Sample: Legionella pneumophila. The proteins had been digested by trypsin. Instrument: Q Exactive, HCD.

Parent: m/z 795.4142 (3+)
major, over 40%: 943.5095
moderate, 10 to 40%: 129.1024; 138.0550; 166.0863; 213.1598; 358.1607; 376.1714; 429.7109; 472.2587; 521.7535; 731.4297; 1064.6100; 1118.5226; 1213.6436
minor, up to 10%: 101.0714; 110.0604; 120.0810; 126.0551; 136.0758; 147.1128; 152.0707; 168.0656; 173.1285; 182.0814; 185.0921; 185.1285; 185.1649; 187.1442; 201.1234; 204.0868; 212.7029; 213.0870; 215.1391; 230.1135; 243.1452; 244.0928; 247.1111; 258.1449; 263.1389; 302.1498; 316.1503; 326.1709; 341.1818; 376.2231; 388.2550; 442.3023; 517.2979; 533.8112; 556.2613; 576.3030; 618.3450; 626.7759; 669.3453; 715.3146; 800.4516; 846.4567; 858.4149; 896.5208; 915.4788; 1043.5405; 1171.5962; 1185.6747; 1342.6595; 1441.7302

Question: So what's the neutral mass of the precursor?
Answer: From (m/z − 1.00728) × 3 we get 2383.221 Da.

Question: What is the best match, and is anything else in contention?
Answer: KLSITQEDQQGGGVPDLTELQK
ID confidence: 99%

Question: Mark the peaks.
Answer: 943.5095 = y8; 472.2587 = y8 2+; 129.1024 = y1-H2O; 731.4297 = y6; 1213.6436 = y12; 101.0714 = immonium Q; 915.4788 = b8; 846.4567 = y7; 442.3023 = b4; 556.2613 = internal-PDLTE; 618.3450 = y5; 1342.6595 = b13; 669.3453 = internal-PDLTEL; 147.1128 = y1; 1441.7302 = b14; 517.2979 = y4; 258.1449 = y2-NH3; 388.2550 = y3; 326.1709 = internal-PDL; 800.4516 = b7; 1171.5962 = b10; 1043.5405 = b9